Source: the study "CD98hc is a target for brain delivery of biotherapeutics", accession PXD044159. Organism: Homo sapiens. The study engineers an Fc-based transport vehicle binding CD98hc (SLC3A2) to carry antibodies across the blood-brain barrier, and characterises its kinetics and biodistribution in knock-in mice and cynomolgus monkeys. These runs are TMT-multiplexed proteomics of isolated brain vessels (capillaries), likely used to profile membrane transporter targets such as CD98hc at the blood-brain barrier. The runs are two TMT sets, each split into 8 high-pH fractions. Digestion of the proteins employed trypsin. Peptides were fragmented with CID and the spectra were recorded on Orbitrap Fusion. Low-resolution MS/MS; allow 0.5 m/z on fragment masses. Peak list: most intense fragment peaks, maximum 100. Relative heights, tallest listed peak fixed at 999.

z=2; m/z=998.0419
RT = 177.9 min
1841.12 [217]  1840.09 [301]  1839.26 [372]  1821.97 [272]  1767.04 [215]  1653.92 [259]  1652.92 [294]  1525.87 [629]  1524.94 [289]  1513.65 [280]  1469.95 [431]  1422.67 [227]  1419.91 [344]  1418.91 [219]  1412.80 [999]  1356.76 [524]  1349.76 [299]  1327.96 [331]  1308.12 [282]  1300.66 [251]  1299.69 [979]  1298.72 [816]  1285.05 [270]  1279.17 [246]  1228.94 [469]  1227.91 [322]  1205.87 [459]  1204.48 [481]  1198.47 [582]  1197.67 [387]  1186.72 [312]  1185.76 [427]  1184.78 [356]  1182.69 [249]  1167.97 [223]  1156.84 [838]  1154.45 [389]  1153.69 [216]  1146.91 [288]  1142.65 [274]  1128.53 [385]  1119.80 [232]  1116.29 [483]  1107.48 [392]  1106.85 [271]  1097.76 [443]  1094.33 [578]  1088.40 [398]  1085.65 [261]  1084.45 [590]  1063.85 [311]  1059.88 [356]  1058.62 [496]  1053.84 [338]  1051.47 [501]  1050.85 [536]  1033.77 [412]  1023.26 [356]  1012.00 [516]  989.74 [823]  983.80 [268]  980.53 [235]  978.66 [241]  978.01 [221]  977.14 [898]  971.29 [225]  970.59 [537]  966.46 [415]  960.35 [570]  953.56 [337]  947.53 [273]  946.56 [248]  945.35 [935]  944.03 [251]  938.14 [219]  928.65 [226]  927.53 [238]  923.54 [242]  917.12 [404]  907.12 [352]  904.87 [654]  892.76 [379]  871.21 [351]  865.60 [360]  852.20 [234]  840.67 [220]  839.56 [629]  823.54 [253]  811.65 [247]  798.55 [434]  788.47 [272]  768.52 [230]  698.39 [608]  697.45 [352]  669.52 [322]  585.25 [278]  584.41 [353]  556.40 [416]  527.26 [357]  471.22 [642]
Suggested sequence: (tmt)-LQLLTFSAMC(cam)QNLAR, 98%
Chemical formula: C84[13C]4H148N23[15N]O24S2 | Theoretical neutral mass: 1994.0644 Da | Error: +2.4 ppm | Cleavages seen: 5 of 14 | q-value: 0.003 | Source protein: Phosphatidylinositol 4-phosphate 3-kinase C2 domain-containing subunit alpha (PIK3C2A, O00443)
Assigned peaks: 1197.67 is y10 | 1298.72 is y11 | 1524.94 is y13 | 1652.92 is y14 | 471.22 is b2 | 584.41 is b3 | 697.45 is b4 | 798.55 is b5 | 927.53 is b6-H2O | 556.40 is a3 | 1653.92 is y14 isotope